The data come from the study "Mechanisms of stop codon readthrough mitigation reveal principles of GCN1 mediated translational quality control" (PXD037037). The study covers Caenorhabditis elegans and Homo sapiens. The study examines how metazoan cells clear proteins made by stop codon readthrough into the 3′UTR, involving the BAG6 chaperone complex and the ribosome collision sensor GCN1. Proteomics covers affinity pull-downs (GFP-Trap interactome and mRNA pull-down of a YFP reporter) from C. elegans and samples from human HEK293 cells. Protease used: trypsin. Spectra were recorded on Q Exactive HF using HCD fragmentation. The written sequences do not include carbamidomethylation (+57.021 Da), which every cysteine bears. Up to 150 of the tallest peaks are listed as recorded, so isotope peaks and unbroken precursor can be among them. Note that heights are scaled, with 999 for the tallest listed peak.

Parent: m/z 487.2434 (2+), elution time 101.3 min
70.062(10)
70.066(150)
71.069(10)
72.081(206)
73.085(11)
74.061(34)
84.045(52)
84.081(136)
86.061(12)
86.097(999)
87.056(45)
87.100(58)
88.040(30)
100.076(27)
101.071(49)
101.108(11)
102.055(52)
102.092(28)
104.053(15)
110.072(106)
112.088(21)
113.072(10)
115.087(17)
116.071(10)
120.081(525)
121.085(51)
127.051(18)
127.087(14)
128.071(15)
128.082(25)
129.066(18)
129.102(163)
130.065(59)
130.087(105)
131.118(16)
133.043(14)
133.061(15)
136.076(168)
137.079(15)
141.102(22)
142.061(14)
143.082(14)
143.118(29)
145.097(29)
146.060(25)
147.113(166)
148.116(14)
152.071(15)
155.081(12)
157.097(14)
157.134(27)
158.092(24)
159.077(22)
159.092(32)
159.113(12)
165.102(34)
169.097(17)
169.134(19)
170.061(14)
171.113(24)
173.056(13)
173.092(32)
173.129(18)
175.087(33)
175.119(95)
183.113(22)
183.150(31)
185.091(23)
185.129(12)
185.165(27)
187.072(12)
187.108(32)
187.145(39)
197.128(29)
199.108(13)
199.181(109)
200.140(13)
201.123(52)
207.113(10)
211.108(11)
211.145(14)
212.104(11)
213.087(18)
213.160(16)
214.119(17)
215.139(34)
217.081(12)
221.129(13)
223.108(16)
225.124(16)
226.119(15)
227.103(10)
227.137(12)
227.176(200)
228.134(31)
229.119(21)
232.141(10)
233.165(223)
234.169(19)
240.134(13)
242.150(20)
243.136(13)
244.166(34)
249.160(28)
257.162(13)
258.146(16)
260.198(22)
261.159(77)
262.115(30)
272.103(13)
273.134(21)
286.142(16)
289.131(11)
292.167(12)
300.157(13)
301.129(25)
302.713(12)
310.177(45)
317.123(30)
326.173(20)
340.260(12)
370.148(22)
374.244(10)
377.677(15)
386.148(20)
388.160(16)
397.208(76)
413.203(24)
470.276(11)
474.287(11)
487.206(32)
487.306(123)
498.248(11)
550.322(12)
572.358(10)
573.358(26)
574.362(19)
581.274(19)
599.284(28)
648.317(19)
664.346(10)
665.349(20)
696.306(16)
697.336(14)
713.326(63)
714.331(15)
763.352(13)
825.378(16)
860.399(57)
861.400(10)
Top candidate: LFNW[Oxidation]SYK (75%); something else (25%)
Measured neutral mass: 972.472 Da
Peak assignments: 84.08: imm(K-NH3), 86.10: imm(L/I), 87.06: imm(N), 87.10: imm(L/I) M+1, 101.11: imm(K), 120.08: imm(F), 121.09: imm(F) M+1, 129.10: y1-H2O, 130.09: y1-NH3, 136.08: imm(Y), 137.08: imm(Y) M+1, 147.11: y1, 148.12: y1 M+1, 159.09: imm(W), 233.17: a2, 234.17: a2 M+1, 261.16: b2, 289.13: internal NW[Oxidation]-CO, 292.17: y2-H2O, 310.18: y2, 317.12: internal NW[Oxidation], 397.21: y3, 581.27: y4-H2O, 599.28: y4, 696.31: y5-NH3, 713.33: y5, 714.33: y5 M+1, 860.40: y6, 861.40: y6 M+1